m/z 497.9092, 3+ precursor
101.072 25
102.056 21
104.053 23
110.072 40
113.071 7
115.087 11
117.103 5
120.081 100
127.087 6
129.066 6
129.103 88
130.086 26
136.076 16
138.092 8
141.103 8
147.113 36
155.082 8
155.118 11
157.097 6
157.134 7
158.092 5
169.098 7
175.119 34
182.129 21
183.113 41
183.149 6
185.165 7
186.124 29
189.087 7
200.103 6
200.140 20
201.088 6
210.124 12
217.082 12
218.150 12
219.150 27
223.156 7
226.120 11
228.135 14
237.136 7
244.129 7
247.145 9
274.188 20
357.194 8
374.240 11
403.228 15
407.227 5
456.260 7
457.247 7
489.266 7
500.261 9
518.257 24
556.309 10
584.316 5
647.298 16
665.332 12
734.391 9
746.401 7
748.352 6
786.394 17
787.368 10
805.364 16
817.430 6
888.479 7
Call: NVKDVMGTEDEVR - secure
Monoisotopic mass: 1490.7035 Da; Precursor error: +1.5 ppm; Share of listed intensity explained: 24%; Cleavages seen: 9 of 12; Protein match: L-ectoine synthase (ectC, Q7WHI9); Protein positions: 5-17; Precursor neutral mass: 1490.706 Da
Interpreted peaks:
| m/z | ion |
|---|---|
| 102.06 | imm E |
| 104.05 | imm M |
| 158.09 | y1-NH3 |
| 175.12 | y1 |
| 186.12 | a2 |
| 274.19 | y2 |
| 403.23 | y3 |
| 457.25 | b4 |
| 518.26 | y4 |
| 556.31 | b5 |
| 647.30 | y5 |
| 748.35 | y6 |
| 787.37 | y7-H2O |
| 805.36 | y7 |
Looks chimeric with: QVFVQAAEKDGVAK (3+), giving y1 147.11, y2 218.15, b2 228.14, y4 374.24, y5 489.27, y7 746.40, y9 888.48

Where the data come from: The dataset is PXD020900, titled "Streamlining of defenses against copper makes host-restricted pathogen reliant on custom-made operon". Derived from Bordetella bronchiseptica. Sample conditions: material: cells; medium: Stainer-Scholte medium. Peptides were generated by digestion with trypsin. Recorded on Q Exactive.